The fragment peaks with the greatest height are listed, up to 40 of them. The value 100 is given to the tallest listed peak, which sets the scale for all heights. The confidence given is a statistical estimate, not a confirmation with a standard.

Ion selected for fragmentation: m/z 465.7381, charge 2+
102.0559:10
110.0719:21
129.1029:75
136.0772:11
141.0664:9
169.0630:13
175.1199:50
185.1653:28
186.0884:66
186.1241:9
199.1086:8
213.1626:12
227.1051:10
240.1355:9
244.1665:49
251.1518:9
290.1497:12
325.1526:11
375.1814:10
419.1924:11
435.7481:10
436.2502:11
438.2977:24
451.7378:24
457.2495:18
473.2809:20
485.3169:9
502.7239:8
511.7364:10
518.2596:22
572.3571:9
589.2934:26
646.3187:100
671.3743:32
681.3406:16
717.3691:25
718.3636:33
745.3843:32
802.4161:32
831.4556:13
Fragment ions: {"imm. E": 102.0559, "b(2)-NH3": 169.0630, "y(1)": 175.1199, "b(2)": 186.0884, "y(2)": 290.1497, "b(4)-NH3": 325.1526, "y(3)": 419.1924, "y(4)": 518.2596, "y(5)": 589.2934, "y(6)": 646.3187, "y(7)": 745.3843}
Rank 1: ANVGAVEDR 99%
Elemental formula: C37H63N13O15; Calculated mass: 929.4567 Da; Error: +5.4 ppm; Explained intensity: 39%; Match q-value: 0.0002; From protein: Flagellin (DEACI_2053, A0A8S0Y4S5); Protein positions: 214-222; Precursor neutral mass: 929.462 Da; Order not fixed by the main ion series: A1-N2

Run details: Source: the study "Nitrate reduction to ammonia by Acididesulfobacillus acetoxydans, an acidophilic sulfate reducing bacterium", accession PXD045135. The sample originates from Acididesulfobacillus acetoxydans. Experimental condition: strain: DSM 29876; material: cells; medium: anoxic basal medium with glycerol and yeast extract; time: mid-exponential phase; treatment: sulfate as electron acceptor (20 mM sulfate). Protein digestion was performed with trypsin. Note that the data were acquired on Orbitrap Exploris 480 with HCD fragmentation.